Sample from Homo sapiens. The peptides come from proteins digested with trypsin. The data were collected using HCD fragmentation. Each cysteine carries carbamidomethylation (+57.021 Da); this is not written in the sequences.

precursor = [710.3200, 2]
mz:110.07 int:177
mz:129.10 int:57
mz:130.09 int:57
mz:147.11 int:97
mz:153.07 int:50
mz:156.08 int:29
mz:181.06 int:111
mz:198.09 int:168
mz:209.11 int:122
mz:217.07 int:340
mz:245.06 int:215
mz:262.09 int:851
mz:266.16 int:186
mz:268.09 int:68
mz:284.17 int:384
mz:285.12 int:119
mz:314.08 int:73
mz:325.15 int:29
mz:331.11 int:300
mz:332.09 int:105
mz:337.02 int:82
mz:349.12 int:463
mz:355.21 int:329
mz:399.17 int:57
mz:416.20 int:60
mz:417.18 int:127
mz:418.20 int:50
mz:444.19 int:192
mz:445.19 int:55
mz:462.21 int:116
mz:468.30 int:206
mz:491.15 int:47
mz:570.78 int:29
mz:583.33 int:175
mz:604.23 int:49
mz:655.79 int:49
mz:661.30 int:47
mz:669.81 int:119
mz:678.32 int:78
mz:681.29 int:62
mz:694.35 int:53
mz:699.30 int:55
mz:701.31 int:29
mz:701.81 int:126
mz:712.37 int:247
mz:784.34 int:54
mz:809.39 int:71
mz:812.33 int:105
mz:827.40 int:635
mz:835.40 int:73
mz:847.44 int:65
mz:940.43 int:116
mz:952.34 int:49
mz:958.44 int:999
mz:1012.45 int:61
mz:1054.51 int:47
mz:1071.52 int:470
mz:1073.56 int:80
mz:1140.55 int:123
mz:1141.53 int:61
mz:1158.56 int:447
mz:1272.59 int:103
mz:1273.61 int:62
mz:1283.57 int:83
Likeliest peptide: M[+15.9949]NSLMDEDIAHK (confidence 0.99)
Modified residues: oxidation on M1; Calculated mass: 1418.6170 Da; Matched intensity: 78%; Species: Homo sapiens
Fragment matches:
| m/z | ion |
|---|---|
| 110.07 | H immonium |
| 129.10 | y1-H2O |
| 130.09 | y1-NH3 |
| 147.11 | y1 |
| 198.09 | b2-CH4SO |
| 209.11 | int AH |
| 245.06 | b2-NH3 |
| 262.09 | b2 |
| 266.16 | y2-H2O |
| 284.17 | y2 |
| 285.12 | b3-CH4SO |
| 331.11 | b3-H2O |
| 332.09 | b3-NH3 |
| 349.12 | b3 |
| 355.21 | y3 |
| 444.19 | b4-H2O |
| 462.21 | b4 |
| 468.30 | y4 |
| 491.15 | int MDED |
| 570.78 | y10-H2O++ |
| 583.33 | y5 |
| 678.32 | precursor-CH4SO++ |
| 694.35 | y6-H2O |
| 701.31 | precursor-H2O++ |
| 701.81 | precursor-NH3++ |
| 712.37 | y6 |
| 809.39 | y7-H2O |
| 827.40 | y7 |
| 940.43 | y8-H2O |
| 952.34 | b8 |
| 958.44 | y8 |
| 1071.52 | y9 |
| 1140.55 | y10-H2O |
| 1141.53 | y10-NH3 |
| 1158.56 | y10 |